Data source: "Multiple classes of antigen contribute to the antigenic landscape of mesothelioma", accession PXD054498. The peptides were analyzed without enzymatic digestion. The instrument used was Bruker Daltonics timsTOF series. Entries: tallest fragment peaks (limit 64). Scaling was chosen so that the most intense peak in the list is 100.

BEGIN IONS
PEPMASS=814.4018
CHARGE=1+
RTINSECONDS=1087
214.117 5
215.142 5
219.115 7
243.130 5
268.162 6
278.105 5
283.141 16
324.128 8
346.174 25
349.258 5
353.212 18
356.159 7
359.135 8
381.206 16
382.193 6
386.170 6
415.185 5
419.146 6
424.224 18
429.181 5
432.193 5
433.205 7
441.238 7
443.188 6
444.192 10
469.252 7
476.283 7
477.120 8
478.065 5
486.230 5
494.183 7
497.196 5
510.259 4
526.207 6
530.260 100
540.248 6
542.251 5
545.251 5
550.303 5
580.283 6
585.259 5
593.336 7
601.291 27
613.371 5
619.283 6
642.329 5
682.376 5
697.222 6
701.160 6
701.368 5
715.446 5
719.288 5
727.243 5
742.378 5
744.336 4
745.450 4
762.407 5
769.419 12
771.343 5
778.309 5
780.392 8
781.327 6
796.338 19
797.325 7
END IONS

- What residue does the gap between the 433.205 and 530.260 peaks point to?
  The observed gap, 97.055, agrees with the residue mass of proline (P), 97.053.

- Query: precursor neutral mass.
  (m/z − 1.00728) × 1 = 813.395 Da.

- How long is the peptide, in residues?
  9 residues in total.

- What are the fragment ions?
    214.117 b3
  346.174 y3
  381.206 int. PSPV
  415.185 y4-H2O
  433.205 y4
  530.260 y5
  601.291 y6

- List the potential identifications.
  AAAAPSPVM, probable; or GVGAPSPMV, unlikely

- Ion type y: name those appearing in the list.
  y3, y4, y5 and y6.

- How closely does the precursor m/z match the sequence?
  Calculated m/z 814.4128 implies an error of -13.4 ppm.

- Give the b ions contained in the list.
  b3.

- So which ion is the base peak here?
  The m/z 530.260 peak is y5, meaning the last 5 residues (PSPVM), charge 1+.